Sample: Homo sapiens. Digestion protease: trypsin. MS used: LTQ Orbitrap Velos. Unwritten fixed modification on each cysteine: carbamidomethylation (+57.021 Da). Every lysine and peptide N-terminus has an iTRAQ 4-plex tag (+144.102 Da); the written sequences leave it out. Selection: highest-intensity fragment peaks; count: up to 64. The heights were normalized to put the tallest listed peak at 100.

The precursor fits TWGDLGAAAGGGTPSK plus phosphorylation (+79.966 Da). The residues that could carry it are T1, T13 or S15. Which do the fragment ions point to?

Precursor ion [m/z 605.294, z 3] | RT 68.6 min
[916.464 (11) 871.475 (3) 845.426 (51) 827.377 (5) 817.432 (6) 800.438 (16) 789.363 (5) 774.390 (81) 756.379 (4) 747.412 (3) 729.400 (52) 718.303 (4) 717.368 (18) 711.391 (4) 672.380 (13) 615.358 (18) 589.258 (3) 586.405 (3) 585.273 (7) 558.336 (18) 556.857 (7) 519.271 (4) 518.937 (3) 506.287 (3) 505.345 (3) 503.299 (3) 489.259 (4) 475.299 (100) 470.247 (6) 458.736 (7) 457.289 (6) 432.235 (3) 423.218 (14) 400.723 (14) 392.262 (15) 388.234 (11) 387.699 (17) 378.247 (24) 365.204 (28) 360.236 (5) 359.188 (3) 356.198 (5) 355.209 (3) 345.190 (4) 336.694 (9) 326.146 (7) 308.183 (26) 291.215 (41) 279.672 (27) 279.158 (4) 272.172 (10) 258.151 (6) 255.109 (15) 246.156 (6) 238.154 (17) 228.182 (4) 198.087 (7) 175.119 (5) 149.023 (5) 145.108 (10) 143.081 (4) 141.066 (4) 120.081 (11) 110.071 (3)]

Ion(s) y3++ at 238.154, y2+ at 378.247 and y3+ at 475.299: match for T13, no match for S15. Looking at b5+ at 717.368, b6+ at 774.390 and b7+ at 845.426, the match is with T13, not with T1. T13 bears the modification, and the peptide is TWGDLGAAAGGGT(ph)PSK.

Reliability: high
Labelled peaks: 291.22 is y1+ | 378.25 is y2+ | 475.30 is y3+ | 238.15 is y3++ | 827.38 is y7+ | 246.16 is b1+ | 432.24 is b2+ | 489.26 is b3+ | 717.37 is b5+ | 774.39 is b6+ | 845.43 is b7+ | 916.46 is b8+ | 360.24 is y2-H2O+ | 457.29 is y3-H2O+ | 558.34 is y4-H3PO4+ | 279.67 is y4-H3PO4++ | 615.36 is y5-H3PO4+ | 308.18 is y5-H3PO4++ | 672.38 is y6-H3PO4+ | 336.69 is y6-H3PO4++ | 729.40 is y7-H3PO4+ | 365.20 is y7-H3PO4++ | 800.44 is y8-H3PO4+ | 400.72 is y8-H3PO4++ | 871.48 is y9-H3PO4+ | 756.38 is b6-H2O+ | 817.43 is a7+ | 143.08 is internal AA | 145.11 is cleaved tag